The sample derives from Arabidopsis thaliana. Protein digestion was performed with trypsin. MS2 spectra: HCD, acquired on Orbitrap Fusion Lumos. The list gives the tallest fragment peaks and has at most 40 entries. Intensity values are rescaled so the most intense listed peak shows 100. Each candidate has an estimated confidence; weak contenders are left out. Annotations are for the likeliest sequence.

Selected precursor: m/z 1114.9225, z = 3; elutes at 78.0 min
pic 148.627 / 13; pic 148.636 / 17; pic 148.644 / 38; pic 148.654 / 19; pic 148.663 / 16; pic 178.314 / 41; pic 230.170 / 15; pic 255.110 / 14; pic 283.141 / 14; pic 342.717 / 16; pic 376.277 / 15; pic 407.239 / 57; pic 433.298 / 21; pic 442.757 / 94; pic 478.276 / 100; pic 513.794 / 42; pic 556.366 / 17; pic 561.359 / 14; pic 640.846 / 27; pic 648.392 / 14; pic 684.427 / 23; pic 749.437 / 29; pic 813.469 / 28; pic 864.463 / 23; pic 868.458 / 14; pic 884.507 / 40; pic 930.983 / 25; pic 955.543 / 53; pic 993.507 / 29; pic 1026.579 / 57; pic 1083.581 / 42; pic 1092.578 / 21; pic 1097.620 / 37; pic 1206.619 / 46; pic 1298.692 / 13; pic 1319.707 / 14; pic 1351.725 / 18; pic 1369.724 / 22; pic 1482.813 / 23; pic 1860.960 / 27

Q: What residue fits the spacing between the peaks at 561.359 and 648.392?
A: The spacing of 87.033 matches serine (S), whose residue mass is 87.032.

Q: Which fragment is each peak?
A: {"1026.58": "b9", "955.54": "b8", "1206.62": "y10", "884.51": "b7", "1097.62": "b10", "749.44": "y6", "993.51": "y8", "813.47": "b6", "1860.96": "y17", "930.98": "y17^2", "684.43": "b5", "864.46": "y7", "1482.81": "b14", "1369.72": "b13", "1092.58": "y9", "433.30": "y2", "1351.73": "b13-H2O", "556.37": "b4", "376.28": "y1", "230.17": "intact tag", "1319.71": "y11", "648.39": "y5", "283.14": "int PGQ", "561.36": "y4", "1298.69": "b12"}

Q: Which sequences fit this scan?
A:
1. [+229.1629]-ALAAQEAAAANSAIPGQGTTINVEDTSGAGK[+229.1629] 0.99

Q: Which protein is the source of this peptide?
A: Ras-related protein RABA2d (RABA2D, Q9FIF9), residues 181 to 211.

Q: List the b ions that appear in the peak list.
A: b4, b5, b6, b7, b8, b9, b10, b12, b13 and b14.